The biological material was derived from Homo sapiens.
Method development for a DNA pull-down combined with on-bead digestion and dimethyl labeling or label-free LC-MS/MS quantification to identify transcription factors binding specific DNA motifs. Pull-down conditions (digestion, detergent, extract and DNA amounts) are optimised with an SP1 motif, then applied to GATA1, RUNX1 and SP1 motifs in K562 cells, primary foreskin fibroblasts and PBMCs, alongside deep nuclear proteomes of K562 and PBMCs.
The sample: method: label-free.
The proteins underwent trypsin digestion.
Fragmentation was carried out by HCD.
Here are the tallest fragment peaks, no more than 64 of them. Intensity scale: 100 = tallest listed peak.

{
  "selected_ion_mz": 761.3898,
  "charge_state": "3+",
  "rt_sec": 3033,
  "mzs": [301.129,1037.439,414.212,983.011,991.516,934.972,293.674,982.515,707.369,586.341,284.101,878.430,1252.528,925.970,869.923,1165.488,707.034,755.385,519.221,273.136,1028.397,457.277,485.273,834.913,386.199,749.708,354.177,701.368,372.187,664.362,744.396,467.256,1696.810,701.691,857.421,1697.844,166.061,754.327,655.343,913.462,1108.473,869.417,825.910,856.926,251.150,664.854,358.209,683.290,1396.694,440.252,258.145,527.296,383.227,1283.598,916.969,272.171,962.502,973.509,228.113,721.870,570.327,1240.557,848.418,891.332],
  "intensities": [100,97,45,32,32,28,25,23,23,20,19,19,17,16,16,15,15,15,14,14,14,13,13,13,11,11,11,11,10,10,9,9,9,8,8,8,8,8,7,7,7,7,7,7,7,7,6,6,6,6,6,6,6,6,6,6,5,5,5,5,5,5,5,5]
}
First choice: YHLLSPEDREELVDGTRPR
Chance of being right: 0.99
Calculated mass: 2281.1451 Da
Intensity explained: 53%
Backbone bonds with an ion: 10 of 18
Protein match: Kelch-like protein 7 (KLHL7, Q8IXQ5)
Protein positions: 269-287
Species: Homo sapiens
Order taken from the database: P6-E7, R9-V13, G15-R17, P18-R19
Fragment annotation: 301.13 -> b2 | 414.21 -> b3 | 983.01 -> y17-NH3^2 | 991.52 -> y17^2 | 934.97 -> y16^2 | 293.67 -> y5^2 | 982.52 -> y17-H2O^2 | 707.37 -> y18^3+i | 586.34 -> y5 | 878.43 -> y15^2 | 925.97 -> y16-H2O^2 | 869.92 -> y15-NH3^2 | 707.03 -> y18^3 | 755.39 -> parent-H2O^3 | 273.14 -> a2 | 834.91 -> y14^2 | 701.37 -> y6 | 664.36 -> y11^2 | 1696.81 -> b14 | 825.91 -> y14-H2O^2 | 251.15 -> internal HL | 527.30 -> b4 | 272.17 -> y2 | 721.87 -> y12^2